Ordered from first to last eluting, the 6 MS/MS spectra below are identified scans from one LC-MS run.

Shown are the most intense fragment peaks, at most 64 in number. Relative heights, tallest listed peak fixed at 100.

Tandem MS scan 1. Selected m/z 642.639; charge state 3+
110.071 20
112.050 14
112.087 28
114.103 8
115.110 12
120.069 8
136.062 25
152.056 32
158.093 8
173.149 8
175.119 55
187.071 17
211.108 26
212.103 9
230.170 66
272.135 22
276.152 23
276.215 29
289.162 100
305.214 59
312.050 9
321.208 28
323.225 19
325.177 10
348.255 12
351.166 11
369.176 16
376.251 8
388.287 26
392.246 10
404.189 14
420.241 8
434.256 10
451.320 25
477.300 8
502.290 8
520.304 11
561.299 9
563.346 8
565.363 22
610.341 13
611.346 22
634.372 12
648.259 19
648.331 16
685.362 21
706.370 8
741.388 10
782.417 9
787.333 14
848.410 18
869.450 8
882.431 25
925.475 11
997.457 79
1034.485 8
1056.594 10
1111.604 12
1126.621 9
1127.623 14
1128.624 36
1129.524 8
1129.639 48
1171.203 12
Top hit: (+304.21)-SQEGAN(+0.98)GEAESGELSR
Reliability: 0.90
Bond coverage: 7 of 15
Species: Homo sapiens
Peak identities:
110.071 20 none
112.050 14 none
112.087 28 immonium R-NH3
114.103 8 none
115.110 12 none
120.069 8 none
136.062 25 none
152.056 32 none
158.093 8 y1-NH3
173.149 8 none
175.119 55 y1
187.071 17 none
211.108 26 none
212.103 9 none
230.170 66 none
272.135 22 none
276.152 23 none
276.215 29 none
289.162 100 none
305.214 59 cleaved tag
312.050 9 none
321.208 28 none
323.225 19 none
325.177 10 none
348.255 12 none
351.166 11 none
369.176 16 none
376.251 8 none
388.287 26 none
392.246 10 b1
404.189 14 none
420.241 8 none
434.256 10 none
451.320 25 none
477.300 8 none
502.290 8 b2-H2O
520.304 11 b2
561.299 9 y5
563.346 8 none
565.363 22 none
610.341 13 none
611.346 22 none
634.372 12 none
648.259 19 none
648.331 16 y6
685.362 21 none
706.370 8 b4
741.388 10 none
782.417 9 none
787.333 14 none
848.410 18 y8
869.450 8 none
882.431 25 none
925.475 11 none
997.457 79 none
1034.485 8 none
1056.594 10 none
1111.604 12 none
1126.621 9 none
1127.623 14 none
1128.624 36 none
1129.524 8 none
1129.639 48 none
1171.203 12 none

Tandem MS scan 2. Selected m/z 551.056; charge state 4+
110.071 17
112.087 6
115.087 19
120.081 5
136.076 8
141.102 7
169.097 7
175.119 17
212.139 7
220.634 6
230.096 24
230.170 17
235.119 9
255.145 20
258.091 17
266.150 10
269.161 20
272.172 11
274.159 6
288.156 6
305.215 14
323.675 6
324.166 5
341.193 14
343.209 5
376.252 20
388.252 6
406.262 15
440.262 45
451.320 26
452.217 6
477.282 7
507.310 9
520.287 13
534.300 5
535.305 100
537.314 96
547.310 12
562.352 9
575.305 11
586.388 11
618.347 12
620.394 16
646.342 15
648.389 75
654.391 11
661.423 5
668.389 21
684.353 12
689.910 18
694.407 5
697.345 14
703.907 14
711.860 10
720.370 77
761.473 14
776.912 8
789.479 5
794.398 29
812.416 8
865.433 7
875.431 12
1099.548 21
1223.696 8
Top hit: (+304.21)-TELLPSRPHAPC(+57.02)PPAPR with an M+1 precursor
Reliability: 0.99
Bond coverage: 13 of 16
Species: Homo sapiens
Peak identities:
110.071 17 immonium H
112.087 6 immonium R-NH3
115.087 19 none
120.081 5 none
136.076 8 none
141.102 7 int. AP-CO
169.097 7 int. AP
175.119 17 y1
212.139 7 none
220.634 6 y4^2
230.096 24 int. PC(+57.02)-CO
230.170 17 none
235.119 9 int. PH
255.145 20 y2-NH3
258.091 17 int. PC(+57.02)
266.150 10 int. PPA
269.161 20 y5^2
272.172 11 y2
274.159 6 none
288.156 6 none
305.215 14 cleaved tag
323.675 6 none
324.166 5 none
341.193 14 int. PSR
343.209 5 y3
376.252 20 none
388.252 6 none
406.262 15 b1
440.262 45 y4
451.320 26 none
452.217 6 none
477.282 7 none
507.310 9 a2
520.287 13 y5-NH3
534.300 5 none
535.305 100 b2
537.314 96 y5
547.310 12 none
562.352 9 none
575.305 11 int. PSRPH
586.388 11 none
618.347 12 none
620.394 16 a3
646.342 15 int. PSRPHA
648.389 75 b3
654.391 11 none
661.423 5 none
668.389 21 b9^2
684.353 12 none
689.910 18 none
694.407 5 none
697.345 14 y6
703.907 14 b10^2
711.860 10 y13-NH3^2
720.370 77 y13^2
761.473 14 b4
776.912 8 y14^2
789.479 5 none
794.398 29 y7
812.416 8 none
865.433 7 y8
875.431 12 none
1099.548 21 y10
1223.696 8 none

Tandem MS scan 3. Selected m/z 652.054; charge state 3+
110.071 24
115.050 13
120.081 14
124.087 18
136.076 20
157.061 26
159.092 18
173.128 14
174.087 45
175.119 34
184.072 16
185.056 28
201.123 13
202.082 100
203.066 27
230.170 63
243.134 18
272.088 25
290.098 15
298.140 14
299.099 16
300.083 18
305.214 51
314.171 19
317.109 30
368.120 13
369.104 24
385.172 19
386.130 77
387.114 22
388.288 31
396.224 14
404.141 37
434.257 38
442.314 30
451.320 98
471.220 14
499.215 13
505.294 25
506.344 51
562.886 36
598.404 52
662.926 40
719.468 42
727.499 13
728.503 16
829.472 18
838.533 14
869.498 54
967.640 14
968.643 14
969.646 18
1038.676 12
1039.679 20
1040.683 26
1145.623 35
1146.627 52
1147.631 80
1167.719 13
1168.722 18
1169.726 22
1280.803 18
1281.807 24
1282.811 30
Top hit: NSDSILEAIQK(+304.21)K(+304.21)
Reliability: 0.99
Bond coverage: 10 of 11
Species: Homo sapiens
Peak identities:
110.071 24 none
115.050 13 none
120.081 14 none
124.087 18 none
136.076 20 none
157.061 26 none
159.092 18 none
173.128 14 int. SI-CO
174.087 45 a2
175.119 34 none
184.072 16 b2-H2O
185.056 28 b2-NH3
201.123 13 int. SI
202.082 100 b2
203.066 27 int. SD
230.170 63 none
243.134 18 int. LE
272.088 25 int. SDS-H2O
290.098 15 int. SDS
298.140 14 none
299.099 16 b3-H2O
300.083 18 b3-NH3
305.214 51 cleaved tag
314.171 19 int. LEA
317.109 30 b3
368.120 13 none
369.104 24 none
385.172 19 none
386.130 77 b4-H2O
387.114 22 b4-NH3
388.288 31 none
396.224 14 none
404.141 37 b4
434.257 38 none
442.314 30 y2^2
451.320 98 y1
471.220 14 none
499.215 13 b5-H2O
505.294 25 none
506.344 51 y3^2
562.886 36 y4^2
598.404 52 y5^2
662.926 40 y6^2
719.468 42 y7^2
727.499 13 none
728.503 16 none
829.472 18 none
838.533 14 none
869.498 54 none
967.640 14 none
968.643 14 none
969.646 18 none
1038.676 12 none
1039.679 20 none
1040.683 26 none
1145.623 35 none
1146.627 52 none
1147.631 80 none
1167.719 13 none
1168.722 18 none
1169.726 22 none
1280.803 18 none
1281.807 24 none
1282.811 30 none

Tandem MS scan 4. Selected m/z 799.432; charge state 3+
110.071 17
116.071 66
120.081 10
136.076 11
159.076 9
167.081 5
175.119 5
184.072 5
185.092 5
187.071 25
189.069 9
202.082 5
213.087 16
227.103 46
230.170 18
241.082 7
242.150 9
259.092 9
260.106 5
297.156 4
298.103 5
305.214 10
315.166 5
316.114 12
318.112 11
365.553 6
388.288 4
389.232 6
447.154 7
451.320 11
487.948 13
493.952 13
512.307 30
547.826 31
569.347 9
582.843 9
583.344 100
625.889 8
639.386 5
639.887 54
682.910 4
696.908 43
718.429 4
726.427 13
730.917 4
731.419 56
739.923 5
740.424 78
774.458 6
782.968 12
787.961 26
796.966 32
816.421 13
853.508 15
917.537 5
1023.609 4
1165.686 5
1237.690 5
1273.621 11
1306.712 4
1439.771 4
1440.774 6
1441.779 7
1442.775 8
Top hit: (+304.21)-GNK(+304.21)DAAINSLLQMGEEP with an M+1 precursor
Reliability: 0.99
Bond coverage: 10 of 16
Species: Homo sapiens
Peak identities:
110.071 17 none
116.071 66 y1
120.081 10 none
136.076 11 none
159.076 9 int. DA-CO
167.081 5 none
175.119 5 none
184.072 5 int. NS-H2O
185.092 5 none
187.071 25 int. DA
189.069 9 int. MG
202.082 5 int. NS
213.087 16 none
227.103 46 y2-H2O
230.170 18 none
241.082 7 int. EE-H2O
242.150 9 int. LQ
259.092 9 int. EE
260.106 5 int. QM
297.156 4 int. INS-H2O
298.103 5 int. GEE-H2O
305.214 10 cleaved tag
315.166 5 int. INS
316.114 12 int. GEE
318.112 11 int. MGE
365.553 6 none
388.288 4 none
389.232 6 none
447.154 7 int. MGEE
451.320 11 none
487.948 13 none
493.952 13 none
512.307 30 b4^2
547.826 31 b5^2
569.347 9 none
582.843 9 none
583.344 100 b6^2
625.889 8 none
639.386 5 none
639.887 54 b7^2
682.910 4 none
696.908 43 b8^2
718.429 4 none
726.427 13 none
730.917 4 none
731.419 56 b9-H2O^2
739.923 5 none
740.424 78 b9^2
774.458 6 none
782.968 12 none
787.961 26 b10-H2O^2
796.966 32 b10^2
816.421 13 none
853.508 15 b11^2
917.537 5 b12^2
1023.609 4 b4
1165.686 5 b6
1237.690 5 none
1273.621 11 none
1306.712 4 none
1439.771 4 none
1440.774 6 none
1441.779 7 none
1442.775 8 none

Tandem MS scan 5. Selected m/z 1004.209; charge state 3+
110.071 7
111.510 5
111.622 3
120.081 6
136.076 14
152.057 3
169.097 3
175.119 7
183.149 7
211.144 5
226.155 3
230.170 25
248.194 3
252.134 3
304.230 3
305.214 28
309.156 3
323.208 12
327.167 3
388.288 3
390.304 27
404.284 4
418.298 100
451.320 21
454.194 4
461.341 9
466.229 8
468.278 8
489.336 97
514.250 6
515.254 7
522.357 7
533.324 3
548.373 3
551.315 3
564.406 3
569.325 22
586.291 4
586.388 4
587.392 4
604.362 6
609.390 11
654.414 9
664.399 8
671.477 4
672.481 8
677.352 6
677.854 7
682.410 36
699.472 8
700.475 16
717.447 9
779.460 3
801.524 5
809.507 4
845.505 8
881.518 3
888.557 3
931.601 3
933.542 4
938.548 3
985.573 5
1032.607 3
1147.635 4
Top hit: (+304.21)-VEAIQSGSNYAYLEQLESLSAK(+304.21) with an M+2 precursor
Reliability: 0.90
Bond coverage: 10 of 21
Species: Homo sapiens
Peak identities:
110.071 7 none
111.510 5 none
111.622 3 none
120.081 6 none
136.076 14 immonium Y
152.057 3 none
169.097 3 none
175.119 7 none
183.149 7 none
211.144 5 none
226.155 3 none
230.170 25 none
248.194 3 none
252.134 3 none
304.230 3 none
305.214 28 cleaved tag
309.156 3 none
323.208 12 none
327.167 3 none
388.288 3 none
390.304 27 none
404.284 4 b1
418.298 100 none
451.320 21 y1
454.194 4 none
461.341 9 none
466.229 8 none
468.278 8 none
489.336 97 none
514.250 6 none
515.254 7 none
522.357 7 y2
533.324 3 b2
548.373 3 none
551.315 3 none
564.406 3 none
569.325 22 none
586.291 4 none
586.388 4 none
587.392 4 none
604.362 6 b3
609.390 11 y3
654.414 9 none
664.399 8 none
671.477 4 none
672.481 8 none
677.352 6 none
677.854 7 none
682.410 36 none
699.472 8 none
700.475 16 none
717.447 9 b4
779.460 3 none
801.524 5 none
809.507 4 y5
845.505 8 b5
881.518 3 none
888.557 3 none
931.601 3 none
933.542 4 none
938.548 3 y6
985.573 5 none
1032.607 3 none
1147.635 4 none

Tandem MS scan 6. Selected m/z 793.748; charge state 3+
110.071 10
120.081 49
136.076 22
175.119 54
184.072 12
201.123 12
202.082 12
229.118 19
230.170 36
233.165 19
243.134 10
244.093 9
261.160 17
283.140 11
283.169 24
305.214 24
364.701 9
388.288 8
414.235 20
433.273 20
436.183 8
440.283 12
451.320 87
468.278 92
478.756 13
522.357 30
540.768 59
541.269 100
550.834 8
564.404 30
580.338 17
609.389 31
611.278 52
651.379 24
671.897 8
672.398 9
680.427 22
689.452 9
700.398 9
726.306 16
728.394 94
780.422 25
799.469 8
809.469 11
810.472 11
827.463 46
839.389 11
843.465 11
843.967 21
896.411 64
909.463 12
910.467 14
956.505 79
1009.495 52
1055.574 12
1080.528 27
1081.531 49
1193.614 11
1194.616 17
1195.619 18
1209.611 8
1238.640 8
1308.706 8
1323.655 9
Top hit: (+304.21)-YPYVEVNSILGIDSAYDR with an M+1 precursor
Reliability: 0.99
Bond coverage: 12 of 17
Species: Homo sapiens
Peak identities:
110.071 10 none
120.081 49 none
136.076 22 immonium Y
175.119 54 y1
184.072 12 none
201.123 12 none
202.082 12 none
229.118 19 none
230.170 36 none
233.165 19 none
243.134 10 none
244.093 9 none
261.160 17 none
283.140 11 none
283.169 24 none
305.214 24 cleaved tag
364.701 9 none
388.288 8 none
414.235 20 int. VNSI
433.273 20 none
436.183 8 y3-NH3
440.283 12 a1
451.320 87 none
468.278 92 b1
478.756 13 none
522.357 30 none
540.768 59 none
541.269 100 none
550.834 8 none
564.404 30 none
580.338 17 none
609.389 31 none
611.278 52 y5
651.379 24 none
671.897 8 none
672.398 9 none
680.427 22 none
689.452 9 none
700.398 9 a3
726.306 16 y6
728.394 94 b3
780.422 25 none
799.469 8 a4
809.469 11 none
810.472 11 none
827.463 46 b4
839.389 11 y7
843.465 11 none
843.967 21 none
896.411 64 y8
909.463 12 none
910.467 14 none
956.505 79 b5
1009.495 52 y9
1055.574 12 b6
1080.528 27 none
1081.531 49 none
1193.614 11 none
1194.616 17 none
1195.619 18 none
1209.611 8 y11
1238.640 8 b8-H2O
1308.706 8 none
1323.655 9 y12

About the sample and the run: Sampled organism(s): Homo sapiens. Proteolysis was carried out with trypsin. Fragment spectra were generated by HCD and measured on Orbitrap Exploris 480.